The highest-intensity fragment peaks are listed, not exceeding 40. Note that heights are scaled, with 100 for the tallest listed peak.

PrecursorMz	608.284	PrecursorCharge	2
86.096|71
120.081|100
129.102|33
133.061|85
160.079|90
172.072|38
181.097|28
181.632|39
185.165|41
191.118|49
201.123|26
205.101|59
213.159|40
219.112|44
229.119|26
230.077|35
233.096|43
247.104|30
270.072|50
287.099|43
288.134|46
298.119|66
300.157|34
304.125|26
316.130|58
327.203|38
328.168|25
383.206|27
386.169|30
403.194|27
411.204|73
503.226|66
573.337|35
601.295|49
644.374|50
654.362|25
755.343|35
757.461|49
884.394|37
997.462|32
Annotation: 86.096 = imm(L/I) | 133.061 = y1+ | 230.077 = y2-NH3+ | 247.104 = y2+ | 287.099 = y3-NH3+ | 288.134 = a2+ | 298.119 = b2-H2O+ | 300.157 = int(LAD) | 304.125 = y3+ | 316.130 = b2+ | 386.169 = y4-NH3+ | 403.194 = y4+ | 411.204 = b3-H2O+ | 601.295 = y6+
Best candidate: EWLADPTVGNN
Confidence: confident
Mods: none
Molecular formula: C53H78N14O19
Theoretical neutral mass: 1214.5568 Da
Share of listed intensity explained: 37%
Bonds covered: 6 of 10
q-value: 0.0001
From protein: Coatomer subunit epsilon-1 (At1g30630, Q9SA78)
Residues: 96-106
Species: Arabidopsis thaliana
Cleavage: one end was not made by the enzyme

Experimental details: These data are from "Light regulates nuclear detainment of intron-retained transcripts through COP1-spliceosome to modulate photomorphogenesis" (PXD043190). In terms of species, the sample is from Arabidopsis thaliana. The proteins were cleaved with trypsin. Acquired on Orbitrap Fusion with HCD.